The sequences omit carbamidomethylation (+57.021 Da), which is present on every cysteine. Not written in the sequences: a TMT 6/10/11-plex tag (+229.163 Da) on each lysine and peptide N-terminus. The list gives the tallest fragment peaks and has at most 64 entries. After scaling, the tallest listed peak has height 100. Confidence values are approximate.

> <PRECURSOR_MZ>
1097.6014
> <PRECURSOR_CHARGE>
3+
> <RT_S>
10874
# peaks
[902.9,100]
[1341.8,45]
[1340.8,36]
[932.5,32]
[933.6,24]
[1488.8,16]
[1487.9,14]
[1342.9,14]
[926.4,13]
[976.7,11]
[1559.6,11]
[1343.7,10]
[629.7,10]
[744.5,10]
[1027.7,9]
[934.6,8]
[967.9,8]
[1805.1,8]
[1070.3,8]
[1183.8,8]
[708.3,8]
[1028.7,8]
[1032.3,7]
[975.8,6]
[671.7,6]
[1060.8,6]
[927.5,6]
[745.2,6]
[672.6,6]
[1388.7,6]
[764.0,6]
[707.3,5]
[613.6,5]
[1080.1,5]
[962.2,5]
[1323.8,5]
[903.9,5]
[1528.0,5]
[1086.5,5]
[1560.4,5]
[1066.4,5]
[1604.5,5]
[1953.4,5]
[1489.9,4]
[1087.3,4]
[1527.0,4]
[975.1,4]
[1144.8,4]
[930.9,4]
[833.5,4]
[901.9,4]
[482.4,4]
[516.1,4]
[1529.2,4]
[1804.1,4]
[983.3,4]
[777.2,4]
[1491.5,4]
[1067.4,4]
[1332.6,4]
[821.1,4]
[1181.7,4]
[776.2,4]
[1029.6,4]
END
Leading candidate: NATLFGVPTLVAINYFPTDTPAEIELVR
Probability correct: 90%
Other possibilities: n/a
Modifications: only the fixed ones; Precursor error: +0.7 ppm; Intensity explained: 44%; Bonds covered: 9 of 27; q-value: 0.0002; Protein's organism: Paratrimastix pyriformis
Annotation: y(5) or b(4) = 629.7 | y(13)++ = 744.5 | b(14)++ = 821.1 | b(6) = 833.5 | b(15)++ = 902.9 | y(8) = 926.4 | y(8) M+1 = 927.5 | b(7) = 932.5 | y(17)++ = 975.1 | y(9) = 1027.7 | y(12) = 1340.8 | y(13) = 1487.9 | y(13) M+1 = 1488.8 | b(13) = 1527.0 | b(13) M+1 = 1528.0 | b(15) = 1804.1

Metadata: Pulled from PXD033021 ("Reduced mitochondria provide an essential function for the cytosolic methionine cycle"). Taxonomy: Paratrimastix pyriformis. The sample: material: cells; tmt channels: differential centrifugation subcellular fractions (LOPIT). The digest was prepared with trypsin. The mass spectrometer used was Orbitrap Fusion, with CID as the fragmentation method. MS2 resolution: low (0.5 m/z tolerance).